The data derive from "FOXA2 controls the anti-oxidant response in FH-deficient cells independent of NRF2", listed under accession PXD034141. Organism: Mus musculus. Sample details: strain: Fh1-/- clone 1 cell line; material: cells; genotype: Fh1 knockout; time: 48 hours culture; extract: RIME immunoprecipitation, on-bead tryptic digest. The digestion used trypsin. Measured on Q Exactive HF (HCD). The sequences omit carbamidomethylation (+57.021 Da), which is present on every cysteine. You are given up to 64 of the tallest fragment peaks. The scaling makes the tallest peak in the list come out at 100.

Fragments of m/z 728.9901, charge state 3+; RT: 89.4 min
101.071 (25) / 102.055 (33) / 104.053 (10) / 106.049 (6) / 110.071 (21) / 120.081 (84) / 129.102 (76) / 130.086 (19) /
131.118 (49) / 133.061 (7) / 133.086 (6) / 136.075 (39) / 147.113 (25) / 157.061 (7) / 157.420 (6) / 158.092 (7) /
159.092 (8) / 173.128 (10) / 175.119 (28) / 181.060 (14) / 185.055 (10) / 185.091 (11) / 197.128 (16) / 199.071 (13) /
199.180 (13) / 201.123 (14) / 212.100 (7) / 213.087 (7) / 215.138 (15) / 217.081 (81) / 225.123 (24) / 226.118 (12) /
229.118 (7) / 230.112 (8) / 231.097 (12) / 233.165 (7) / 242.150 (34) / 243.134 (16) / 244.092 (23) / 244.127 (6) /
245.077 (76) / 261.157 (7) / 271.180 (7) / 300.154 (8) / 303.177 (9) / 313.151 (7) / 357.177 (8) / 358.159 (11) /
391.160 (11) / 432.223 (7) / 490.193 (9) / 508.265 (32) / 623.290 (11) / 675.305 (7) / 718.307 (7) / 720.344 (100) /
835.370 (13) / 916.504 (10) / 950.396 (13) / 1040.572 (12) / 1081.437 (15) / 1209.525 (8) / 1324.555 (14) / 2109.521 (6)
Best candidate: DELDQFLDKMDDPDFWR
Confidence: secure
Chemical formula: C97H137N23O33S; Matched intensity: 60%; Backbone bonds with an ion: 11 of 16; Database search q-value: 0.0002; Protein match: Ribosome biogenesis protein BOP1 (Bop1, P97452); Residues: 153-169; Organism: Mus musculus; Order taken from the database: D1-E2, D4-L7, F15-W16
Peaks accounted for:
- y1+, 175.119
- y3+, 508.265
- y4+, 623.290
- y5+, 720.344
- y6+, 835.370
- y7+, 950.396
- y8+, 1081.437
- y9+, 1209.525
- y10+, 1324.555
- b2+, 245.077
- b3+, 358.159
- y1-NH3+, 158.092
- a2+, 217.081
- DP-CO internal, 185.091
- LD-CO internal, 201.123
- DP internal, 213.087
- EL-CO internal, 215.138
- EL-H2O internal, 225.123
- LD internal, 229.118
- FL-CO internal, 233.165
- EL internal, 243.134
- DQ internal, 244.092
- DK internal, 244.127
- FL internal, 261.157
- LDQ internal, 357.177
- DQF internal, 391.160
- DKMD internal, 490.193
- Imm-Q, 101.071
- Imm-E, 102.055
- Imm-M, 104.053
- Imm-F, 120.081
- Imm-W, 159.092